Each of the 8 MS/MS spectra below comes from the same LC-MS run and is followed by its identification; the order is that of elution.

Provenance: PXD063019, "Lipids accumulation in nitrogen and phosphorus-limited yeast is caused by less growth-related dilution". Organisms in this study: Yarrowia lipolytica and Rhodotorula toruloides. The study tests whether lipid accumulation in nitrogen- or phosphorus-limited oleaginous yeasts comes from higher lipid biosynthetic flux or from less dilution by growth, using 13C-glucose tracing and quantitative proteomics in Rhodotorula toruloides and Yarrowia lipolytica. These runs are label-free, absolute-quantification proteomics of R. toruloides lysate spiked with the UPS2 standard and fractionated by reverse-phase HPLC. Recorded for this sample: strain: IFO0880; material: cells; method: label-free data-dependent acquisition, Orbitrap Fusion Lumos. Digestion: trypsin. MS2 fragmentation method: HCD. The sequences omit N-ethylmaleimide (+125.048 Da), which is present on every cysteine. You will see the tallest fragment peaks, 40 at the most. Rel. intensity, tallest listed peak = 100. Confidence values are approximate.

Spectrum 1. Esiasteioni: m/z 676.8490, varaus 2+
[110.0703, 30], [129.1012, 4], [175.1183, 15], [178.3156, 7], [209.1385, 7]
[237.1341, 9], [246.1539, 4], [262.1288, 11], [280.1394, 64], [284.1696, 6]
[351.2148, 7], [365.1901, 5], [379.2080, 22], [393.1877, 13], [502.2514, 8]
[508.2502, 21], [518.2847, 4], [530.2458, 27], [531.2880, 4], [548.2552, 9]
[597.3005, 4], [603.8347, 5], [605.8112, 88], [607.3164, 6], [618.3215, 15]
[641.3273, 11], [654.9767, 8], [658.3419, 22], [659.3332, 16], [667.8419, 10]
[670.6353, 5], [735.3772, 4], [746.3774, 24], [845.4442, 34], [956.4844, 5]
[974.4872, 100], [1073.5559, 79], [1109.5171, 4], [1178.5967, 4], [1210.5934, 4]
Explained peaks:
175.1183 → y1 +R
531.2880 → y4 +QID
618.3215 → y5 +S
746.3774 → y6 +Q
845.4442 → y7 +V
974.4872 → y8 +E
1073.5559 → y9 +V
605.8112 → y10++ +H
641.3273 → y11++ +A
280.1394 → b3 +AAH
379.2080 → b4 +V
508.2502 → b5 +E
607.3164 → b6 +V
735.3772 → b7 +Q
956.4844 → y8-H2O
597.3005 → y10-NH3++
262.1288 → b3-H2O
351.2148 → a4
667.8419 → p-H2O++
209.1385 → int HV-CO
237.1341 → int HV
110.0703 → imm(H)
Proposed sequence: AAHVEVQSQIDR, confident
Bonds covered: 9 of 11
Order taken from the database: Q9-D11

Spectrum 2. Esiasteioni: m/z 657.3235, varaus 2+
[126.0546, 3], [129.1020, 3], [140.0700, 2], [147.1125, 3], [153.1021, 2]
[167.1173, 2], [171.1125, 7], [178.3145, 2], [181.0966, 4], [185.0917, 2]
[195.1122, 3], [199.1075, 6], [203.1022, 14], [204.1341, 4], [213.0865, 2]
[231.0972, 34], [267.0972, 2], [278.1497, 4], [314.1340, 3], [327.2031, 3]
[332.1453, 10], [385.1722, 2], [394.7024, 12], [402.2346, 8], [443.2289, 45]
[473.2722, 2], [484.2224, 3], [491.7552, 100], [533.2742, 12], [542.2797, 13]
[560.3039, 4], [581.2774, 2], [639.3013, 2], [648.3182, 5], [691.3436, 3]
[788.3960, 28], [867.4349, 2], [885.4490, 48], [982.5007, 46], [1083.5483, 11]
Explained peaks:
147.1125 → y1 +K
204.1341 → y2 +G
402.2346 → y4 +PT
473.2722 → y5 +A
560.3039 → y6 +S
691.3436 → y7 +M
788.3960 → y8 +P
394.7024 → y8++
885.4490 → y9 +P
443.2289 → y9++
982.5007 → y10 +P
491.7552 → y10++
1083.5483 → y11 +T
542.2797 → y11++
231.0972 → b2 +TE
332.1453 → b3 +T
129.1020 → y1-H2O
867.4349 → y9-H2O
533.2742 → y11-H2O++
213.0865 → b2-H2O
314.1340 → b3-H2O
203.1022 → a2
648.3182 → p-H2O++
167.1173 → int PP-CO
171.1125 → int TP-CO
181.0966 → int TP-H2O
195.1122 → int PP
199.1075 → int TP
484.2224 → int PPMSA
581.2774 → int PPPMSA
Proposed sequence: TETPPPMSAPTGK, confident
Bonds covered: 10 of 12
From protein: Proteophosphoglycan 5 (FGENESH: predicted gene_3.106, A0A0K3C7X3)
Protein positions: 793-805
Order taken from the database: T1-E2, P10-T11

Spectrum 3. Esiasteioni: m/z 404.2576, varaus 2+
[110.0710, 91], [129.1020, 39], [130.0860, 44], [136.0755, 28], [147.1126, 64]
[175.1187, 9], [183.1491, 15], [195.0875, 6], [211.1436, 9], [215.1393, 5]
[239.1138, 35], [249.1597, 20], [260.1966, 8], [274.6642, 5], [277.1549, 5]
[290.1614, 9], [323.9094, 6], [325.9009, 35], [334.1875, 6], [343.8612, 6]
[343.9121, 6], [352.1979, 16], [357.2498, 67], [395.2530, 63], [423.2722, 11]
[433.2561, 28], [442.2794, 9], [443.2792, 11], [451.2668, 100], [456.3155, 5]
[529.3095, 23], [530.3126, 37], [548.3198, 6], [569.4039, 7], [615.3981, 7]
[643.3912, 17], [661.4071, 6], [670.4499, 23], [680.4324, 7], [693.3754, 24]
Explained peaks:
147.1126 → y1 +K
260.1966 → y2 +L
357.2498 → y3 +P
456.3155 → y4 +V
569.4039 → y5 +L
670.4499 → y6 +T
239.1138 → b2 +HT
352.1979 → b3 +L
451.2668 → b4 +V
548.3198 → b5 +P
274.6642 → b5++
661.4071 → b6 +L
129.1020 → y1-H2O
130.0860 → y1-NH3
334.1875 → b3-H2O
433.2561 → b4-H2O
530.3126 → b5-H2O
643.3912 → b6-H2O
423.2722 → a4
395.2530 → p-H2O++
183.1491 → int PL-CO
211.1436 → int PL
215.1393 → int TL
110.0710 → imm(H)
Proposed sequence: HTLVPLK, confident
Bonds covered: 6 of 6
Order taken from the database: none

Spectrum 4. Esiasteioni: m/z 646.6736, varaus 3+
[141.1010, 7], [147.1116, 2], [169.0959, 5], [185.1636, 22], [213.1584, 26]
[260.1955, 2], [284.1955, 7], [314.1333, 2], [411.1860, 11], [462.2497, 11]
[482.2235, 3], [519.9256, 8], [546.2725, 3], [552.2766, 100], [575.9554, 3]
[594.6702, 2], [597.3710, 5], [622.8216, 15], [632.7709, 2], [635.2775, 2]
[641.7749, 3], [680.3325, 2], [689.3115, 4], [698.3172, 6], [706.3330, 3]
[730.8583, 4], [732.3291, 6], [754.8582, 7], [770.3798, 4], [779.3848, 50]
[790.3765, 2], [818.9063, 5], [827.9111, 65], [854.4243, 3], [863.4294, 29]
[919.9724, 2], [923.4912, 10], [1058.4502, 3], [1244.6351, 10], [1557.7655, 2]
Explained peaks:
147.1116 → y1 +K
260.1955 → y2 +I
597.3710 → y5 +HSL
923.4912 → y8 +PND
462.2497 → y8++
1244.6351 → y11 +PSH
622.8216 → y11++
680.3325 → y12++ +D
730.8583 → y13++ +T
1557.7655 → y14 +P
779.3848 → y14++
827.9111 → y15++ +P
552.2766 → y15+++
863.4294 → y16++ +A
575.9554 → y16+++
919.9724 → y17++ +L
213.1584 → b2 +VL
284.1955 → b3 +A
770.3798 → y14-H2O++
818.9063 → y15-H2O++
854.4243 → y16-H2O++
185.1636 → a2
141.1010 → int AP-CO
169.0959 → int AP
314.1333 → int PTD
411.1860 → int PPTD
635.2775 → int PTDPSH
Proposed sequence: VLAPPTDPSHPNDHSLIK, confident
Bonds covered: 11 of 17
From protein: Methylthioribulose-1-phosphate dehydratase (MDE1, A0A061AKI3)
Protein positions: 2-19
Order taken from the database: P8-H10, P11-D13, H14-L16

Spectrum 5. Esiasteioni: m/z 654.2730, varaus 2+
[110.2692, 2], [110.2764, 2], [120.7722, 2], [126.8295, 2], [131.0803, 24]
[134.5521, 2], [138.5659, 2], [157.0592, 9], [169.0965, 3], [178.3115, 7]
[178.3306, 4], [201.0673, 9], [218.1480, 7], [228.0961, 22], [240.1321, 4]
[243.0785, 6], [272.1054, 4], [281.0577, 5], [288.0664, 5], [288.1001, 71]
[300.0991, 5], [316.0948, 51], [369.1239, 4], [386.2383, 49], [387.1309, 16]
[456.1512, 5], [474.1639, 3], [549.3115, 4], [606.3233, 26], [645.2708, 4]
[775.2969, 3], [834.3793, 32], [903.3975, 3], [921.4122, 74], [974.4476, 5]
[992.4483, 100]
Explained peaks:
218.1480 → y2 +AK
386.2383 → y4 +PA
606.3233 → y6 +GY
834.3793 → y7 +C
921.4122 → y8 +S
992.4483 → y9 +A
316.0948 → b2 +SC
387.1309 → b3 +A
474.1639 → b4 +S
903.3975 → y8-H2O
369.1239 → b3-H2O
456.1512 → b4-H2O
288.1001 → a2
645.2708 → p-H2O++
169.0965 → int PA
240.1321 → int PAA
272.1054 → int CA-CO
300.0991 → int CA
Proposed sequence: SCASCGYPAAK, confident
Bonds covered: 6 of 10
Order taken from the database: S1-C2, G6-Y7, P8-A9, A10-K11

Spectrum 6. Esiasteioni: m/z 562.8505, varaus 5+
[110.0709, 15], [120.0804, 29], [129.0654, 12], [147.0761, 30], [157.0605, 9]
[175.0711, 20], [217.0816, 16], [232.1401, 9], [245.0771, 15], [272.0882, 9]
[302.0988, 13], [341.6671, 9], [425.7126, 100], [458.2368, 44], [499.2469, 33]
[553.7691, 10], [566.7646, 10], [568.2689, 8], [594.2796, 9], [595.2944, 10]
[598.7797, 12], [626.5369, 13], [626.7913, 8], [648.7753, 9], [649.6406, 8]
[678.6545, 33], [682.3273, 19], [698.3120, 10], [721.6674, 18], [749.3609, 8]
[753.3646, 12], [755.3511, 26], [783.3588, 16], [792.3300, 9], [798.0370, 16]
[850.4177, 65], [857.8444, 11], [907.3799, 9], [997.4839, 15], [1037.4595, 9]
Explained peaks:
232.1401 → y2 +GR
458.2368 → y4 +PE
595.2944 → y5 +H
682.3273 → y6 +S
341.6671 → y6++
753.3646 → y7 +A
850.4177 → y8 +P
425.7126 → y8++
997.4839 → y9 +F
499.2469 → y9++
568.2689 → y16+++
649.6406 → y18+++ +ML
678.6545 → y19+++ +S
721.6674 → y20+++ +E
755.3511 → y21+++ +T
798.0370 → y23+++ +GA
175.0711 → b2 +SS
792.3300 → b16++
857.8444 → b17++ +M
907.3799 → b18++ +V
157.0605 → b2-H2O
272.0882 → b3-H2O
147.0761 → a2
129.0654 → int GA
217.0816 → int ES
245.0771 → int DE
302.0988 → int DEG
110.0709 → imm(H)
120.0804 → imm(F)
Proposed sequence: SSDEGATESMLHHGSGMVFPASHPEGR, confident
Bonds covered: 16 of 26
From protein: histidine kinase (FGENESH: predicted gene_1.16, A0A0K3C6R1)
Protein positions: 1165-1191
Order taken from the database: D3-E4, G5-A6, M10-L11, H12-G16, P24-E25, G26-R27

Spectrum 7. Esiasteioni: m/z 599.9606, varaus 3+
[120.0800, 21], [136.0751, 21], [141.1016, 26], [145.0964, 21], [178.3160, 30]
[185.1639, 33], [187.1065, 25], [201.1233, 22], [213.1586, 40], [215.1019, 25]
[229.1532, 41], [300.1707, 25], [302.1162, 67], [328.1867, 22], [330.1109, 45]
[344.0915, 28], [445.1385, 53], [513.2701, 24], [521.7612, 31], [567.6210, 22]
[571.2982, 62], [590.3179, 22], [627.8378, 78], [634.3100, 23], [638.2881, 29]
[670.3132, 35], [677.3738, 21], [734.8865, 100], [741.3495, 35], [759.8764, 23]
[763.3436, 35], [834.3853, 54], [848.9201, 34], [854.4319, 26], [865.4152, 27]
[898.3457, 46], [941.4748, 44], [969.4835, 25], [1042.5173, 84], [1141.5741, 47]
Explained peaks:
145.0964 → y3++ +AAK
670.3132 → y6 +HDE
741.3495 → y7 +A
854.4319 → y8 +L
941.4748 → y9 +S
1042.5173 → y10 +T
521.7612 → y10++
1141.5741 → y11 +V
571.2982 → y11++
627.8378 → y12++ +I
677.3738 → y13++ +V
734.8865 → y14++ +D
848.9201 → y15++ +C
330.1109 → b2 +TC
445.1385 → b3 +D
201.1233 → y2-NH3
302.1162 → a2
185.1639 → int VI-CO
187.1065 → int DV-CO
213.1586 → int VI
215.1019 → int DV
328.1867 → int DVI
344.0915 → int CD
Proposed sequence: TCDVIVTSLAHDEAAK, confident
Bonds covered: 11 of 15
Order taken from the database: H11-E13, A14-K16

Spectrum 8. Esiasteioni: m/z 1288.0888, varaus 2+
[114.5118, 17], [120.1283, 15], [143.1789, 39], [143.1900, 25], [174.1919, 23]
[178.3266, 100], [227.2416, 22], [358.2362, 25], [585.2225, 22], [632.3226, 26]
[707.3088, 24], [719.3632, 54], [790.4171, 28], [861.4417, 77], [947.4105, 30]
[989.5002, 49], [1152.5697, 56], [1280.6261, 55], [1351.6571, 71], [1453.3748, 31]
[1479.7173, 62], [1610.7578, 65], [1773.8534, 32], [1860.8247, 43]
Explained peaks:
719.3632 → y7
790.4171 → y8 +A
861.4417 → y9 +A
989.5002 → y10 +Q
1152.5697 → y11 +Y
1280.6261 → y12 +Q
1351.6571 → y13 +A
1479.7173 → y14 +Q
1610.7578 → y15 +M
1773.8534 → y16 +Y
1860.8247 → y17 +S
585.2225 → b6-NH3
947.4105 → b9-H2O
Proposed sequence: ESAQADLSYMQAQYQAASSAAVER, fairly confident
Bonds covered: 11 of 23
Order taken from the database: E1-L7, S18-R24